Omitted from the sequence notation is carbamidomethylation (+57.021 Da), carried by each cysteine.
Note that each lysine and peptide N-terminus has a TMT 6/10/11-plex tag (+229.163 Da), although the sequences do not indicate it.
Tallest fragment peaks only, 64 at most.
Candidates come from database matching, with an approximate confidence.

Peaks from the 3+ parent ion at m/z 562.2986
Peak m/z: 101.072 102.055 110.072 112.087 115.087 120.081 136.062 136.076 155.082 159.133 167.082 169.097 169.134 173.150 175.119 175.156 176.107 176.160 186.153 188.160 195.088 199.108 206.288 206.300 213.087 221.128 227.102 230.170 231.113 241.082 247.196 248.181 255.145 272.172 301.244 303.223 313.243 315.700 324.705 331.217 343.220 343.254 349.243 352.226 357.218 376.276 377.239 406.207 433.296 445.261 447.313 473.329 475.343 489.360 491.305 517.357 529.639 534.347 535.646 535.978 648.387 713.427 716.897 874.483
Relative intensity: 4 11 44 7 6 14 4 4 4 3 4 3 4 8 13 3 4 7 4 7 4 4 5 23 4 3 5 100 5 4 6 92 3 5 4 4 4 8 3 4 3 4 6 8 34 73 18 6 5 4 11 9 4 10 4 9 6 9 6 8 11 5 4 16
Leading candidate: FPRT(+79.97)PENSAK
How sure: very high, 99%
Calculated mass: 1683.8751 Da | Explained intensity: 47% | Bonds covered: 7 of 9 | Source protein: DNA repair-scaffolding protein (SPIDR, Q14159) | Residues: 245-254 | Precursor neutral mass: 1683.874 Da | Order not shown by the fragments: P2-R3, P5-E6
Labelled peaks: 102.055 (immonium E) | 112.087 (immonium R-NH3) | 120.081 (immonium F) | 230.170 (whole tag) | 315.700 (b3^2) | 349.243 (a1) | 357.218 (b4-H3PO4^2) | 376.276 (y1) | 377.239 (b1) | 406.207 (b4^2) | 447.313 (y2) | 529.639 (prec-H3PO4^3) | 534.347 (y3) | 648.387 (y4) | 713.427 (b4-H3PO4) | 874.483 (y6)

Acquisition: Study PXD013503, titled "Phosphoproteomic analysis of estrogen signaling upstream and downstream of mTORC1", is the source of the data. The sample comes from Homo sapiens. Sample details: strain: MCF-7; material: cells; mixed conditions: estrogen; estrogen plus rapamycin. The spectra were recorded on Q Exactive.